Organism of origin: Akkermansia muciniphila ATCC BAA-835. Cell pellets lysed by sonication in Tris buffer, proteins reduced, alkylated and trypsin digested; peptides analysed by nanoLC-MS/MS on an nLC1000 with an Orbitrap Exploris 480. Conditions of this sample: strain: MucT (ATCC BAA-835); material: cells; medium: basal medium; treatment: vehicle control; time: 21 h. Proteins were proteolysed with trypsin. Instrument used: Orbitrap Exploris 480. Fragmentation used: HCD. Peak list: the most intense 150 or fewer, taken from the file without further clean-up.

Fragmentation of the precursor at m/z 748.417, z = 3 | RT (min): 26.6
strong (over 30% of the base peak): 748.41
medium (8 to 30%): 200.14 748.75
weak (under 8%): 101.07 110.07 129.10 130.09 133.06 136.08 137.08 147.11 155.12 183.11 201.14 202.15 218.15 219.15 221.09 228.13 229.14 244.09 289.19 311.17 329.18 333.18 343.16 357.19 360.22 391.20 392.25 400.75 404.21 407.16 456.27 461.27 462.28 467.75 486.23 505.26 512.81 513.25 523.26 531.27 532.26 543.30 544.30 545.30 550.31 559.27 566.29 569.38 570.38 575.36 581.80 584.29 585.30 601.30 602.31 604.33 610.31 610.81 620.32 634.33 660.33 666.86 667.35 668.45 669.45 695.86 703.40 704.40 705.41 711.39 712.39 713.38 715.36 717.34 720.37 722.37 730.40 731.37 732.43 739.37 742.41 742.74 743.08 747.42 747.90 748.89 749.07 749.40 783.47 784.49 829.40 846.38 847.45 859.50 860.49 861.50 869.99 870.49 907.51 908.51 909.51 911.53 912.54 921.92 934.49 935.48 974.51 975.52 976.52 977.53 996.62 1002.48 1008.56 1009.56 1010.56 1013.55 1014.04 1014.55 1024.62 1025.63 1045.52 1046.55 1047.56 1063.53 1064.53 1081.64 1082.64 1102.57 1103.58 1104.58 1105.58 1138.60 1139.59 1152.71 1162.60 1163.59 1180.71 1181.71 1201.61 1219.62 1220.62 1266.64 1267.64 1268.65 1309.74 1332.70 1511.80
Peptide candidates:
* VRSIIVDQLGVESDKVTADAK, probability 99%
PTMs: none
Elemental formula: C96H167N27O34
Backbone bonds with an ion: 16 of 20
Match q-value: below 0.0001
Neutral mass: 2242.229 Da
Order taken from the database: V1-I5
Labelled peaks:
| m/z | ion |
|---|---|
| 101.07 | imm(Q) |
| 129.10 | y1-H2O |
| 130.09 | y1-NH3 |
| 147.11 | y1 |
| 200.14 | y2-H2O |
| 201.14 | y2-H2O isotope |
| 202.15 | y2-H2O 2nd isotope |
| 218.15 | y2 |
| 219.15 | y2 isotope |
| 244.09 | int. DQ |
| 333.18 | y3 |
| 343.16 | int. VDQ |
| 404.21 | y4 |
| 456.27 | b8++ |
| 467.75 | y9++ |
| 505.26 | y5 |
| 512.81 | b9++ |
| 523.26 | y10-H2O++ |
| 532.26 | y10++ |
| 569.38 | b5 |
| 570.38 | b5 isotope |
| 581.80 | y11++ |
| 601.30 | y12-H2O++ |
| 604.33 | y6 |
| 610.31 | y12++ |
| 610.81 | y12++ isotope |
| 666.86 | y13++ |
| 668.45 | b6 |
| 669.45 | b6 isotope |
| 722.37 | y14-NH3++ |
| 732.43 | y7 |
| 742.41 | precursor-H2O+++ |
| 742.74 | precursor-NH3+++ |
| 743.08 | precursor-NH3+++ isotope |
| 748.41 | precursor+++ |
| 748.75 | precursor+++ isotope |
| 749.07 | precursor+++ 2nd isotope |
| 783.47 | b7 |
| 847.45 | y8 |
| 869.99 | b16++ |
| 870.49 | b16++ isotope |
| 911.53 | b8 |
| 912.54 | b8 isotope |
| 934.49 | y9 |
| 935.48 | y9 isotope |
| 996.62 | a9 |
| 1013.55 | b19++ |
| 1014.04 | b19++ isotope |
| 1014.55 | b19++ 2nd isotope |
| 1024.62 | b9 |
| 1025.63 | b9 isotope |
| 1045.52 | y10-H2O |
| 1063.53 | y10 |
| 1064.53 | y10 isotope |
| 1081.64 | b10 |
| 1082.64 | b10 isotope |
| 1152.71 | a11 |
| 1162.60 | y11 |
| 1163.59 | y11 isotope |
| 1180.71 | b11 |
| 1181.71 | b11 isotope |
| 1201.61 | y12-H2O |
| 1219.62 | y12 |
| 1220.62 | y12 isotope |
| 1309.74 | b12 |
| 1332.70 | y13 |
| 1511.80 | b14 |
Likely co-fragmented peptide: NIYGADGVELTAAAK, 2+, precursor 746.89. Ions: b2 228.13, y3 289.19, y4 360.22, b3 391.20, y5 461.27, y7 703.40